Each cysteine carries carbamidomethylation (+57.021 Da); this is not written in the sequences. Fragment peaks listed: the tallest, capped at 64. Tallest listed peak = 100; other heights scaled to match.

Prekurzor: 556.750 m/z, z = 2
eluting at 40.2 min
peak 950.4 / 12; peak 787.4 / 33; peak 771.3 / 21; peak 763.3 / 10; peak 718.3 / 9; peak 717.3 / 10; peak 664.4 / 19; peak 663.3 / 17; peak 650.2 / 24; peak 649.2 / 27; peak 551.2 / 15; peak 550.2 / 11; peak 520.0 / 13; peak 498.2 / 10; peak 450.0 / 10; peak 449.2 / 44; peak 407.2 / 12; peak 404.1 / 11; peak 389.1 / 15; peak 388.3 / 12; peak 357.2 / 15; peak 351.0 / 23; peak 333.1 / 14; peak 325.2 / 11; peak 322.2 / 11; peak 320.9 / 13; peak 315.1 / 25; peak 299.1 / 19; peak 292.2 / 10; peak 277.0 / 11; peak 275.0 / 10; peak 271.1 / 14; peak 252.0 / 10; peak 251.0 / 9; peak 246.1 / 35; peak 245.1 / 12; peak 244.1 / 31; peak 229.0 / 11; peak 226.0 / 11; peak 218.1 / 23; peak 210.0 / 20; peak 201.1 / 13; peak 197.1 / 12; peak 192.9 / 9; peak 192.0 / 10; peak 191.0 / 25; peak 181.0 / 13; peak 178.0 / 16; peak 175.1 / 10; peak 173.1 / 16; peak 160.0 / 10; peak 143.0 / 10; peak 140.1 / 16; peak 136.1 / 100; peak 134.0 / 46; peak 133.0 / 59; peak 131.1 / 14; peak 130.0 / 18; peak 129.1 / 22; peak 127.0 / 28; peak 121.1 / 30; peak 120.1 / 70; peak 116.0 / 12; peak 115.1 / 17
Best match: KDYELLCGD
Assignment confidence: 99%
Bonds covered: 5 of 8; Neutral mass: 1111.485 Da; Termini: one end was not made by the enzyme
Matched peaks:
mz,ion
191.0,y2
351.0,y3
244.1,b2
407.2,b3
649.2,b5
333.1,y3-18
226.0,b2-18
389.1,b3-18
136.1,imm Y

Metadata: Digested with trypsin. Tandem mass spectra were obtained by HCD. Fragment tolerance: 0.5 m/z.